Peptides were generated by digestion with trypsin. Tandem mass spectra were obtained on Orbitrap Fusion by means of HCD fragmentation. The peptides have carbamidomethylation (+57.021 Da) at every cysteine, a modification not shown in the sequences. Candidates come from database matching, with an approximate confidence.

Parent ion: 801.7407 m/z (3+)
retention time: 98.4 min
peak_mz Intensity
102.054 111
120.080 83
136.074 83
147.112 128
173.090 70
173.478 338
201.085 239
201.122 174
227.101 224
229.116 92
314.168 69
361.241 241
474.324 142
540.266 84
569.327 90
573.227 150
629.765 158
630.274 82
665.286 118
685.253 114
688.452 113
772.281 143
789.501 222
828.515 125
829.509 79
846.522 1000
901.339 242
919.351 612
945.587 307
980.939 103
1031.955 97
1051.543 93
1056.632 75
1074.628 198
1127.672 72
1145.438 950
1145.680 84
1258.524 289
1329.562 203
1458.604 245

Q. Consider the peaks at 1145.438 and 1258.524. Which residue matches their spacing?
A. The gap amounts to 113.086; the matching residue is leucine or isoleucine (L/I) at residue mass 113.084.

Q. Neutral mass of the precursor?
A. 2402.200 Da, obtained as 3 × (m/z − 1.00728).

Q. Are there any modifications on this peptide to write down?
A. Yes. Modification(s): cyclisation to pyroglutamate on the N-terminus.

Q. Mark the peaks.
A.
ion	m/z
y1	147.112
y3	361.241
y4	474.324
y6	688.452
y7	789.501
y8	846.522
y9	945.587
y10	1074.628
y11	1145.680
b6	685.253
b7	772.281
b8	919.351
b10	1145.438
b10++	573.227
b11	1258.524
b11++	629.765
b12	1329.562
b12++	665.286
b13	1458.604
y8-H2O	828.515
y10-H2O	1056.632
b8-H2O	901.339
internal AE-CO	173.090
internal AE	201.085
internal EV-CO	201.122
internal PE	227.101
internal EV	229.116
internal ELA	314.168
imm E	102.054
imm F	120.080
imm Y	136.074

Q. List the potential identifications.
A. (-17.03)-QDYGTHSFPELAEVGTTLLTIK
Conf.: 0.99
Not ruled out: nothing close

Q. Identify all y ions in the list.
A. y1, y3, y4, y6, y7, y8, y9, y10 and y11.

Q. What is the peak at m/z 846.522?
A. Peak m/z 846.522 -> y8: the last 8 residues (GTTLLTIK), charge 1+.